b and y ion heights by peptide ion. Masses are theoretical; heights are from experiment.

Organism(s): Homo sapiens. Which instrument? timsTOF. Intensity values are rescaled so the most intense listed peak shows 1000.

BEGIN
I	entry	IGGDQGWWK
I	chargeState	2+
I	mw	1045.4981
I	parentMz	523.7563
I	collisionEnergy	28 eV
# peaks
333.192 172 y2
343.161 110 b4
471.220 53 b5
519.271 152 y3
528.241 126 b6
576.293 197 y4
704.352 81 y5
714.321 172 b7
819.378 209 y6
876.400 203 y7
900.400 212 b8
933.421 1000 y8
END

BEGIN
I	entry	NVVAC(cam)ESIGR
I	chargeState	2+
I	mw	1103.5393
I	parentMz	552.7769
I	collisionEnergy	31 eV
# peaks
214.119 344 b2
232.140 340 y2
313.187 423 b3
345.224 266 y3
384.224 743 b4
432.257 486 y4
544.255 448 b5
561.299 432 y5
721.330 921 y6
760.329 365 b7
792.367 817 y7
891.435 1000 y8
END

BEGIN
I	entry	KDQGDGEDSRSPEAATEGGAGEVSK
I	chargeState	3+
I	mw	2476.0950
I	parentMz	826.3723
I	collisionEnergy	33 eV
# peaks
333.213 658 y3
590.314 461 y6
704.357 436 y8
816.895 1000 y17^2+
845.327 393 b8
967.440 752 y20^2+
1008.430 624 b21^2+
1076.522 444 y12
1175.007 727 y24^2+
1175.492 915 b11
END

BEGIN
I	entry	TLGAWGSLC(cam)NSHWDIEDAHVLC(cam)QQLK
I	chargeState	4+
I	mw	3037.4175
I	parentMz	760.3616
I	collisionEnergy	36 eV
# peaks
215.139 711 b2
272.160 605 b3
343.198 486 b4
388.255 260 y3
513.282 782 y8^2+
516.314 479 y4
529.277 690 b5
548.800 1000 y9^2+
586.298 521 b6
670.835 1000 y11^2+
673.330 866 b7
676.345 676 y5
727.377 986 y12^2+
735.833 690 b13^2+
786.414 218 b8
789.429 824 y6
793.346 620 b14^2+
877.930 324 y14^2+
888.497 747 y7
914.410 197 b16^2+
946.460 380 y15^2+
989.976 789 y16^2+
1025.556 345 y8
1046.997 394 y17^2+
1127.012 380 y18^2+
1183.554 563 y19^2+
1255.581 690 y21^2+
1284.579 627 b12
1470.658 486 b13
END

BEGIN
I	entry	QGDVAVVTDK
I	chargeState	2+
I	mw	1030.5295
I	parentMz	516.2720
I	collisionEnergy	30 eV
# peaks
301.114 638 b3
363.187 869 y3
400.183 375 b4
570.288 515 b6
632.361 1000 y6
731.430 292 y7
903.478 354 y9
END

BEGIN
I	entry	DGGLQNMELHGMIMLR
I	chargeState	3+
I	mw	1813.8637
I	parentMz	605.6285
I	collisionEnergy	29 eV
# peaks
230.077 125 b3
288.203 227 y2
343.161 189 b4
419.243 174 y3
429.228 473 y7^2+
471.220 384 b5
485.770 142 y8^2+
532.328 91 y4
550.291 217 y9^2+
576.759 250 b11^2+
585.263 117 b6
615.811 1000 y10^2+
663.368 110 y5
672.833 372 y11^2+
716.303 66 b7
720.390 285 y6
736.862 556 y12^2+
793.404 189 y13^2+
821.915 562 y14^2+
845.346 66 b8
850.426 193 y15^2+
857.448 189 y7
970.532 125 y8
1099.575 174 y9
1152.510 123 b11
1230.616 123 y10
1283.551 59 b12
1344.658 127 y11
END

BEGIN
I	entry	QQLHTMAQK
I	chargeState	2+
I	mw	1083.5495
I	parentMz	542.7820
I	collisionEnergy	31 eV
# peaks
275.171 299 y2
346.208 452 y3
370.208 516 b3
477.249 306 y4
507.267 452 b4
578.297 458 y5
608.315 644 b5
715.356 1000 y6
810.393 458 b7
828.440 363 y7
END

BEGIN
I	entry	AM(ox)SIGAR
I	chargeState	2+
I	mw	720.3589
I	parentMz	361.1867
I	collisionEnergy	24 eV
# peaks
219.080 459 b2
303.178 180 y3
416.262 869 y4
503.294 1000 y5
650.329 508 y6
END

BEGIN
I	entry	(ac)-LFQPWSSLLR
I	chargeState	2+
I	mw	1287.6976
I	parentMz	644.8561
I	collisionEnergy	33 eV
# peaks
303.170 394 b2
488.319 528 y4
575.351 556 y5
858.483 993 y7
986.542 1000 y8
1133.610 500 y9
END